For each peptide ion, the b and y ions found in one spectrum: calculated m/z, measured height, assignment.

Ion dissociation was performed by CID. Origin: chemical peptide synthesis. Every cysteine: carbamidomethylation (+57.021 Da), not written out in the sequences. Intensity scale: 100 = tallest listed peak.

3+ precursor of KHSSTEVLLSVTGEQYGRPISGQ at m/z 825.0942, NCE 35
m=291.130 i=3 (y3)
m=501.267 i=24 (y5)
m=591.330 i=2 (b11++)
m=641.854 i=6 (b12++)
m=646.815 i=2 (y12++)
m=657.368 i=4 (y6)
m=670.315 i=2 (b6)
m=696.349 i=1 (y13++)
m=714.389 i=13 (y7)
m=734.886 i=7 (b14++)
m=739.865 i=2 (y14++)
m=769.384 i=3 (b7)
m=796.407 i=3 (y15++)
m=798.915 i=8 (b15++)
m=877.453 i=7 (y8)
m=880.447 i=14 (b16++)
m=882.468 i=2 (b8)
m=908.957 i=9 (b17++)
m=987.008 i=100 (b18++)
m=995.552 i=2 (b9)
m=1005.511 i=3 (y9)
m=1035.534 i=2 (b19++)
m=1082.584 i=2 (b10)
m=1092.076 i=37 (b20++)
m=1134.554 i=2 (y10)
m=1135.592 i=12 (b21++)
m=1164.103 i=11 (b22++)
m=1173.090 i=2 (y22++)
m=1191.575 i=3 (y11)
m=1292.623 i=3 (y12)

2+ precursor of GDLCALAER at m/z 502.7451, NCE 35
m=173.056 i=1 (b2)
m=175.119 i=9 (y1)
m=286.140 i=18 (b3)
m=304.162 i=38 (y2)
m=360.179 i=13 (y6++)
m=375.199 i=100 (y3)
m=416.721 i=83 (y7++)
m=446.170 i=32 (b4)
m=474.234 i=5 (y8++)
m=488.283 i=58 (y4)
m=517.208 i=28 (b5)
m=559.320 i=85 (y5)
m=630.292 i=65 (b6)
m=701.329 i=29 (b7)
m=719.350 i=66 (y6)
m=830.371 i=17 (b8)
m=832.435 i=6 (y7)

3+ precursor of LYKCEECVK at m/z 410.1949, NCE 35
m=136.075 i=6 (Y immonium)
m=147.113 i=1 (y1)
m=277.155 i=7 (b2)
m=347.665 i=1 (b5++)
m=476.715 i=71 (y7++)
m=492.202 i=1 (b7++)
m=535.254 i=5 (y4)
m=541.736 i=1 (b8++)
m=558.247 i=100 (y8++)
m=664.297 i=2 (y5)
m=824.328 i=5 (y6)

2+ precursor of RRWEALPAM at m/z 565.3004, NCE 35
m=221.095 i=4 (y2)
m=313.210 i=5 (b2)
m=314.669 i=16 (b4++)
m=318.148 i=39 (y3)
m=350.188 i=13 (b5++)
m=406.730 i=36 (b6++)
m=431.232 i=8 (y4)
m=455.256 i=24 (b7++)
m=490.775 i=100 (b8++)
m=499.289 i=80 (b3)
m=502.269 i=4 (y5)
m=628.331 i=8 (b4)
m=631.312 i=4 (y6)
m=699.369 i=5 (b5)
m=812.453 i=16 (b6)
m=817.391 i=1 (y7)
m=909.505 i=1 (b7)
m=973.492 i=3 (y8)
m=980.542 i=34 (b8)

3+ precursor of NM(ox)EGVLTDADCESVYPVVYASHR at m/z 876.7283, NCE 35
m=262.086 i=3 (b2)
m=366.693 i=1 (y6++)
m=391.128 i=3 (b3)
m=399.210 i=1 (y3)
m=448.150 i=4 (b4)
m=464.754 i=7 (y8++)
m=470.247 i=2 (y4)
m=546.285 i=9 (y9++)
m=547.218 i=12 (b5)
m=633.310 i=8 (y5)
m=639.336 i=3 (y11++)
m=660.302 i=8 (b6)
m=703.857 i=2 (y12++)
m=732.379 i=6 (y6)
m=761.350 i=7 (b7)
m=783.872 i=12 (y13++)
m=831.447 i=4 (y7)
m=841.386 i=13 (y14++)
m=928.500 i=30 (y8)
m=934.418 i=31 (y16++)
m=947.414 i=3 (b9)
m=984.941 i=69 (y17++)
m=1041.484 i=100 (y18++)
m=1062.441 i=2 (b10)
m=1091.018 i=4 (y19++)
m=1091.563 i=23 (y9)
m=1119.528 i=35 (y20++)
m=1184.050 i=52 (y21++)
m=1190.632 i=2 (y10)
m=1222.471 i=2 (b11)
m=1277.664 i=3 (y11)
m=1537.615 i=3 (b14)
m=1700.678 i=1 (b15)

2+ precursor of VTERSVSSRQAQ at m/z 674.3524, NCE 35
m=201.123 i=4 (b2)
m=218.114 i=5 (y2)
m=330.166 i=2 (b3)
m=380.203 i=2 (b7++)
m=423.719 i=5 (b8++)
m=486.267 i=19 (b4)
m=502.273 i=65 (y4)
m=509.773 i=100 (y9++)
m=565.799 i=26 (b10++)
m=573.299 i=13 (b5)
m=574.294 i=22 (y10++)
m=589.305 i=16 (y5)
m=601.318 i=57 (b11++)
m=624.818 i=11 (y11++)
m=676.337 i=1 (y6)
m=759.400 i=13 (b7)
m=775.406 i=23 (y7)
m=846.432 i=12 (b8)
m=862.438 i=50 (y8)
m=1002.533 i=12 (b9)
m=1018.539 i=1 (y9)
m=1130.591 i=10 (b10)
m=1201.628 i=2 (b11)

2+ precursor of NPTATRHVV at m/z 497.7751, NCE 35
m=212.103 i=3 (b2)
m=217.155 i=4 (y2)
m=306.185 i=1 (y5++)
m=313.151 i=3 (b3)
m=341.703 i=3 (y6++)
m=354.214 i=2 (y3)
m=384.188 i=11 (b4)
m=389.701 i=39 (b7++)
m=392.227 i=27 (y7++)
m=439.236 i=100 (b8++)
m=440.754 i=47 (y8++)
m=485.235 i=7 (b5)
m=510.315 i=5 (y4)
m=611.362 i=15 (y5)
m=641.337 i=9 (b6)
m=682.399 i=15 (y6)
m=778.395 i=22 (b7)
m=783.447 i=6 (y7)

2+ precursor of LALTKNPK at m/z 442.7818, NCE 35
m=147.113 i=3 (y1)
m=185.128 i=25 (b2)
m=244.166 i=6 (y2)
m=294.179 i=2 (y5++)
m=298.213 i=6 (b3)
m=350.721 i=100 (y6++)
m=358.208 i=16 (y3)
m=369.729 i=1 (b7++)
m=386.240 i=55 (y7++)
m=399.260 i=8 (b4)
m=486.303 i=16 (y4)
m=527.355 i=5 (b5)
m=587.351 i=48 (y5)
m=641.398 i=7 (b6)
m=700.435 i=49 (y6)
m=738.451 i=2 (b7)
m=771.472 i=6 (y7)

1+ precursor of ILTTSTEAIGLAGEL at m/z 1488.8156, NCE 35
m=502.287 i=2 (y5)
m=559.309 i=2 (y6)
m=672.393 i=8 (y7)
m=743.430 i=15 (y8)
m=746.393 i=3 (b7)
m=817.430 i=22 (b8)
m=872.472 i=4 (y9)
m=930.514 i=37 (b9)
m=973.520 i=2 (y10)
m=987.536 i=28 (b10)
m=1060.552 i=3 (y11)
m=1100.620 i=47 (b11)
m=1161.600 i=2 (y12)
m=1171.657 i=73 (b12)
m=1228.678 i=25 (b13)
m=1262.647 i=6 (y13)
m=1357.721 i=100 (b14)
m=1375.731 i=4 (y14)

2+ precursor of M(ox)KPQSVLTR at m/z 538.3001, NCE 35
m=175.119 i=2 (y1)
m=276.167 i=18 (y2)
m=389.251 i=4 (y3)
m=400.720 i=10 (b7++)
m=464.782 i=3 (y8++)
m=488.319 i=3 (y4)
m=501.249 i=2 (b4)
m=575.351 i=4 (y5)
m=687.349 i=2 (b6)
m=703.410 i=2 (y6)
m=800.462 i=100 (y7)
m=901.481 i=1 (b8)